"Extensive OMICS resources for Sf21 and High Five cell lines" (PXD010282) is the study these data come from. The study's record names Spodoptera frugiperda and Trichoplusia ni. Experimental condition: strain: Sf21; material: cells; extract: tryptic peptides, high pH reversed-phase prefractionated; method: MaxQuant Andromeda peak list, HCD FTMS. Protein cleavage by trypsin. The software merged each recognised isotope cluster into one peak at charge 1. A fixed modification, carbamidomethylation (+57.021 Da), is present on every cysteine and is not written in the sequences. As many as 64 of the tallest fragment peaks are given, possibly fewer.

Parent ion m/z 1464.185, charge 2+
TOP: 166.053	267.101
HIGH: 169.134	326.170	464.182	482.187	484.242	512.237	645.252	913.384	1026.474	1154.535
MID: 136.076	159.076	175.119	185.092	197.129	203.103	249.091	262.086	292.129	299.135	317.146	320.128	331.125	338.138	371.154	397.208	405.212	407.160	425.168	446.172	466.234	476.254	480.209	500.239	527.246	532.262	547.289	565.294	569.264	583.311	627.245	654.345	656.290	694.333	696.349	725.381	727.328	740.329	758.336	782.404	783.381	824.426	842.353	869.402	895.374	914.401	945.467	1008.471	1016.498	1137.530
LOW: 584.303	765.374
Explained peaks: 136.076 (imm Y) | 159.076 (b2) | 166.053 (y1) | 169.134 (int. PV-CO) | 197.129 (int. PV) | 203.103 (y2-CH4SO) | 249.091 (y2-H2O) | 267.101 (y2) | 292.129 (int. AGY) | 317.146 (int. GSAT) | 320.128 (y3-H2O) | 326.170 (int. PVE) | 331.125 (b4) | 338.138 (y3) | 371.154 (int. PGSE) | 397.208 (int. PVEA) | 405.212 (int. GYAL) | 407.160 (y4-H2O) | 425.168 (y4) | 464.182 (y5-H2O) | 482.187 (y5) | 484.242 (int. PGSEL) | 512.237 (int. PVEAD) | 527.246 (b6) | 583.311 (int. PGSELV) | 627.245 (y6-H2O) | 645.252 (y6) | 656.290 (b7) | 727.328 (b8) | 740.329 (y7-H2O) | 758.336 (y7) | 765.374 (y8-CH4SO) | 842.353 (b9) | 895.374 (b10-H2O) | 913.384 (b10) | 1008.471 (b11-H2O) | 1026.474 (b11) | 1154.535 (b12)
Proposed sequence: SAGDPVEADALQPGSELVAAGYALYGSATM[Oxidation]
Confidence: 99%
Mods: oxidation on M30 | Calculated monoisotopic mass: 2926.3542 Da | Backbone bonds with an ion: 16 of 29 | Observed mass: 2926.355 Da | Peptide ends: one end was not made by the enzyme | Residues the ladder does not order: S1-A2, G3-D4, P5-V6, P13-A23